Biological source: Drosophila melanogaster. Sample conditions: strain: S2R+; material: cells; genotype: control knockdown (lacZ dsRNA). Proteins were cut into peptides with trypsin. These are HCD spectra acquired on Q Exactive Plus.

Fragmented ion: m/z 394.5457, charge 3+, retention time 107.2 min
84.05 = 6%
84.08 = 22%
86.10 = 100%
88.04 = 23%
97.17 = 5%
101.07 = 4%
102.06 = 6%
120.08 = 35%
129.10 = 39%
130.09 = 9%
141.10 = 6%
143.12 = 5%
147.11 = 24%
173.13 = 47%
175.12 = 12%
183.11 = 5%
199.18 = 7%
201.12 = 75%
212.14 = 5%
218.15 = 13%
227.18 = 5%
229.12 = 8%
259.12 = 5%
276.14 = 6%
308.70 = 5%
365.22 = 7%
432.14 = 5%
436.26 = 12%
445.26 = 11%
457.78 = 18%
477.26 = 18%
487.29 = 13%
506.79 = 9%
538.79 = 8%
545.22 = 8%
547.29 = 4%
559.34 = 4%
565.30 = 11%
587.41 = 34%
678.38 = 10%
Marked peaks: 84.05 = E-18 immonium | 84.08 = K-17 immonium | 86.10 = L/I immonium | 88.04 = a1 | 102.06 = E immonium | 120.08 = F immonium | 129.10 = y1-18 | 130.09 = y1-17 | 147.11 = y1 | 183.11 = y3^2+ | 201.12 = a2 | 218.15 = y2 | 229.12 = b2 | 276.14 = int. M[Oxidation]K | 365.22 = y3 | 436.26 = y4 | 445.26 = y8-64^2+ | 477.26 = y8^2+ | 547.29 = y5-18 | 565.30 = y5 | 678.38 = y6
Best hit: DLM[Oxidation]KIEAFAK - secure
Modified residues: oxidation on M3
Calculated monoisotopic mass: 1180.6162 Da
Precursor error: -0.8 ppm
Share of listed intensity explained: 69%
Precursor neutral mass: 1180.615 Da
Stretches of unproven order: D1-L2, M3-K4